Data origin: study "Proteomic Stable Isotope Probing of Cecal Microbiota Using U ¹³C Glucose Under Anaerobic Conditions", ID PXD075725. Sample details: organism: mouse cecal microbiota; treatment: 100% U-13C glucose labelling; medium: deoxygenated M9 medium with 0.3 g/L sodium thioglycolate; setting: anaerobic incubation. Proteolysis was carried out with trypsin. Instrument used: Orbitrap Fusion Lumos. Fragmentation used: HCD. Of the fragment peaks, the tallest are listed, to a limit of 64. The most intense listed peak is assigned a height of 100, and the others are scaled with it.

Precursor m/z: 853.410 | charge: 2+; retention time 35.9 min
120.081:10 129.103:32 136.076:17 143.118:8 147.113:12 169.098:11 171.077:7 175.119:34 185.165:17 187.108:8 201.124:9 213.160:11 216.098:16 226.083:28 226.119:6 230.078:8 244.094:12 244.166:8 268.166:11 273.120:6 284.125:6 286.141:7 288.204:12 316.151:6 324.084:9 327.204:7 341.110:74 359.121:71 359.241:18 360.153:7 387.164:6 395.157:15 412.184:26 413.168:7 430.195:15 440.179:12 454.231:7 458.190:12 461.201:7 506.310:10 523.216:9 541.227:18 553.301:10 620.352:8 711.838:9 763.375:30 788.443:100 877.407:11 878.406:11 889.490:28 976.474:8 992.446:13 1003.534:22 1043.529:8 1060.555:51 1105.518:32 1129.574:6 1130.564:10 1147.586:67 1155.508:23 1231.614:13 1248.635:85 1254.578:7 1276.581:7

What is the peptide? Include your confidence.
ENDVTSGNTPANFAIR
Reliability: high, 99%

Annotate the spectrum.
- y7, 788.443
- y12, 1248.635
- b3-H2O, 341.110
- b3, 359.121
- y11, 1147.586
- y10, 1060.555
- y1, 175.119
- y8, 889.490
- b2-H2O, 226.083
- y9, 1003.534
- b5-H2O, 541.227
- y3, 359.241
- a2, 216.098
- a4, 430.195
- y12-NH3, 1231.614
- b4, 458.190
- b2, 244.094
- b4-H2O, 440.179
- y2, 288.204
- int PA, 169.098
- y11-NH3, 1130.564
- immonium F, 120.081
- y4, 506.310
- int VT, 201.124
- int ND, 230.078
- y10-NH3, 1043.529
- y5, 620.352
- int TSGN, 360.153
- y11-H2O, 1129.574
- int DVT, 316.151
- int GNT, 273.120